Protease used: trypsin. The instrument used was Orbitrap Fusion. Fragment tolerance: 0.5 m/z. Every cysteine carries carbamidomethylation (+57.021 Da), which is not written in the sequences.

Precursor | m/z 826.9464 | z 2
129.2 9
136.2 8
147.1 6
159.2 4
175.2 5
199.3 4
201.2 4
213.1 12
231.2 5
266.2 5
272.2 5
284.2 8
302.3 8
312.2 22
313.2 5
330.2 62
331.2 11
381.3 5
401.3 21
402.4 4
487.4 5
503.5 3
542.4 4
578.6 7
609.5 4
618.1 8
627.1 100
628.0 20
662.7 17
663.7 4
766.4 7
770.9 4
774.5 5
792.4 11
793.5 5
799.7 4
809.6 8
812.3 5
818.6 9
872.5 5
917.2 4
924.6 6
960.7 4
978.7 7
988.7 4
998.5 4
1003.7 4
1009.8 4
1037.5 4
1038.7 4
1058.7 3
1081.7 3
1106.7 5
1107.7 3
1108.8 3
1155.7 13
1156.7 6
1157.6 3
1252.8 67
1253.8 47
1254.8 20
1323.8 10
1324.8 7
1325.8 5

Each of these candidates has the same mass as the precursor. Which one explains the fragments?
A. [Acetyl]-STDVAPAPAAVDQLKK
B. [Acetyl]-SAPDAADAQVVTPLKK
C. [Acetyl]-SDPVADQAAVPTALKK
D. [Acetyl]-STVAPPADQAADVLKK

Choose D, [Acetyl]-STVAPPADQAADVLKK.

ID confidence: high, 99%
Peak annotations: {"129.2": "y1-18", "147.1": "y1", "213.1": "b2-18", "231.2": "b2", "302.3": "a3", "312.2": "b3-18", "330.2": "b3", "401.3": "b4", "402.4": "b4 13C", "487.4": "y4", "578.6": "y11(2+)", "627.1": "y12(2+)", "662.7": "y13(2+)", "872.5": "y8", "1058.7": "y10", "1155.7": "y11", "1156.7": "y11 13C", "1252.8": "y12", "1253.8": "y12 13C", "1323.8": "y13", "1324.8": "y13 13C"}